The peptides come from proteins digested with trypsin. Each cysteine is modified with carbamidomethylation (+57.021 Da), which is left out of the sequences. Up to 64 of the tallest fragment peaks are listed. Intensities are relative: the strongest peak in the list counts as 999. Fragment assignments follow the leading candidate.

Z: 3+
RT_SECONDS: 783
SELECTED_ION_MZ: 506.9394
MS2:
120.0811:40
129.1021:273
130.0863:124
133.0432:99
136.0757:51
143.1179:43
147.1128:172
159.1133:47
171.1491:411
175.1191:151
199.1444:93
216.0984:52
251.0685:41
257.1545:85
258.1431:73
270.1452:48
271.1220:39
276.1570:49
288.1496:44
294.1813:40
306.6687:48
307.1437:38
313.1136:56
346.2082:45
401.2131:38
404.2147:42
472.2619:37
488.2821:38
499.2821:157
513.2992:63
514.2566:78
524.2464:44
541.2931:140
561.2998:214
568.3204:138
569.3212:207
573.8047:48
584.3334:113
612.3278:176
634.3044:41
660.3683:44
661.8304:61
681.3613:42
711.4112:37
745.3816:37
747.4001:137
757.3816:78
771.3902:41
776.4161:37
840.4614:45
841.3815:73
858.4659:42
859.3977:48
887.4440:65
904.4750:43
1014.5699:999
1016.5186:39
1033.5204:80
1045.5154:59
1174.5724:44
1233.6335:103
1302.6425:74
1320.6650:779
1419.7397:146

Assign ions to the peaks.
y1	147.1128
y2	276.1570
y4	404.2147
y6	634.3044
y7	776.4161
y8	904.4750
y9	1033.5204
y10^2	573.8047
y11	1233.6335
y12	1320.6650
y13	1419.7397
b2	199.1444
y1-H2O	129.1021
y1-NH3	130.0863
y2-H2O	258.1431
y8-NH3	887.4440
a2	171.1491

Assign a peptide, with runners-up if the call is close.
VVSSIEQK(+14.02)TEGAEK, 0.90

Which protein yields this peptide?
14-3-3 protein zeta/delta (YWHAZ, P63104), residues 61 to 74.